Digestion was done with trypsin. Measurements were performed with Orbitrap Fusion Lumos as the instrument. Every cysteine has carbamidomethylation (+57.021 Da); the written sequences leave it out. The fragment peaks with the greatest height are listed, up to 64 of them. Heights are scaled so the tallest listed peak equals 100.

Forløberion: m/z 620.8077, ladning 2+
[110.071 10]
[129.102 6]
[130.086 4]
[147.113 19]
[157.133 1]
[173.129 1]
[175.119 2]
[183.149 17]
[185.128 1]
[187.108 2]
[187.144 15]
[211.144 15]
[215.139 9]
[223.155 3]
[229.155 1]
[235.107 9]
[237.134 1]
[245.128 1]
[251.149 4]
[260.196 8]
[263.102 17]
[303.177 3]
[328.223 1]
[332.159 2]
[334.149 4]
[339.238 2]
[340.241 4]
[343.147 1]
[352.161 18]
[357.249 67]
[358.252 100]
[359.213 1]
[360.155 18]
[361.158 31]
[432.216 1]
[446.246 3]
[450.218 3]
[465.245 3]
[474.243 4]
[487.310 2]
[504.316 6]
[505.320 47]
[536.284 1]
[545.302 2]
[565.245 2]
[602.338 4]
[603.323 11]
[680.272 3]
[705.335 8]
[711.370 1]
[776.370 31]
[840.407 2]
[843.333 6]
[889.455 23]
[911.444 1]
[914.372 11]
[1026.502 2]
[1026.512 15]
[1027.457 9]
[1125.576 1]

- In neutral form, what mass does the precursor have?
  1239.601 Da; that is (m/z − 1.00728) times 2.

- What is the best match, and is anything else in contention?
  DVHLACLEGAR
Conf.: 0.99
Other possibilities: nothing close

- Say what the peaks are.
  175.119 [y1 +R]; 303.177 [y3 +GA]; 432.216 [y4 +E]; 545.302 [y5 +L]; 705.335 [y6 +C]; 776.370 [y7 +A]; 889.455 [y8 +L]; 1026.512 [y9 +H]; 1125.576 [y10 +V]; 352.161 [b3 +DVH]; 465.245 [b4 +L]; 536.284 [b5 +A]; 334.149 [b3-H2O]; 187.108 [a2]; 110.071 [Imm-H]